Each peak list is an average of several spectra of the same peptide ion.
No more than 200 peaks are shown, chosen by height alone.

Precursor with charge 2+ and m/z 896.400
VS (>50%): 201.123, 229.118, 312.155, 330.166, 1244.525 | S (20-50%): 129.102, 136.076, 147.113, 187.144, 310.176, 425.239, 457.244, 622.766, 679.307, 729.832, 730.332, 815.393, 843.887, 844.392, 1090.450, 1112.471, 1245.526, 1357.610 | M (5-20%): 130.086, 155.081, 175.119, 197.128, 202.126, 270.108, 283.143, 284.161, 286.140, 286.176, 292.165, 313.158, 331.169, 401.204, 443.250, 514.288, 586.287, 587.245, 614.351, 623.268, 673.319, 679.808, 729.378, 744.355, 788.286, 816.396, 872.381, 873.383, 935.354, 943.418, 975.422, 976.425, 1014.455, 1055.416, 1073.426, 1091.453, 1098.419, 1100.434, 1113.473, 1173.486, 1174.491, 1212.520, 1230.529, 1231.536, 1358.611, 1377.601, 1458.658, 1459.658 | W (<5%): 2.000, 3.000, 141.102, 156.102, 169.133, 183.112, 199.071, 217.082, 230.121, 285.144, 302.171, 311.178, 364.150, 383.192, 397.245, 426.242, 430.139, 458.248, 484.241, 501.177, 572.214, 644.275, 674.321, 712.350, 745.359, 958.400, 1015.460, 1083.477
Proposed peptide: DITLAM(+57.02)DC(+57.02)AASEFYK
P(correct): 0.99
Close rivals: nothing close
Modifications: carbamidomethylation on M6 and carbamidomethylation on C8 | Share of listed intensity explained: 52% | Bonds covered: 13 of 14 | Protein: Enolase (eno, P0A6P9) | Organism: Escherichia coli | Residues whose order the peaks leave open: D1-I2
Identified fragments: 129.102 = y1-H2O | 130.086 = y1-NH3 | 136.076 = imm(Y) | 147.113 = y1 | 199.071 = int(SE-H2O) | 201.123 = a2 | 202.126 = a2+i | 217.082 = int(SE) | 229.118 = b2 | 230.121 = b2+i | 286.176 = int(TLA) | 292.165 = y2-H2O | 302.171 = a3 | 310.176 = y2 | 311.178 = y2+i | 312.155 = b3-H2O | 313.158 = b3-H2O+i | 330.166 = b3 | 331.169 = b3+i | 364.150 = int(SEF) | 425.239 = b4-H2O | 426.242 = b4-H2O+i | 443.250 = b4 | 457.244 = y3 | 458.248 = y3+i | 514.288 = b5 | 586.287 = y4 | 673.319 = y5 | 674.321 = y5+i | 744.355 = y6 | 745.359 = y6+i | 815.393 = y7 | 816.396 = y7+i | 958.400 = y8-NH3 | 975.422 = y8 | 976.425 = y8+i | 1073.426 = y9-NH3 | 1090.450 = y9 | 1091.453 = y9+i

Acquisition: Sample organism: Escherichia coli. The technique used to fragment the peptides was HCD.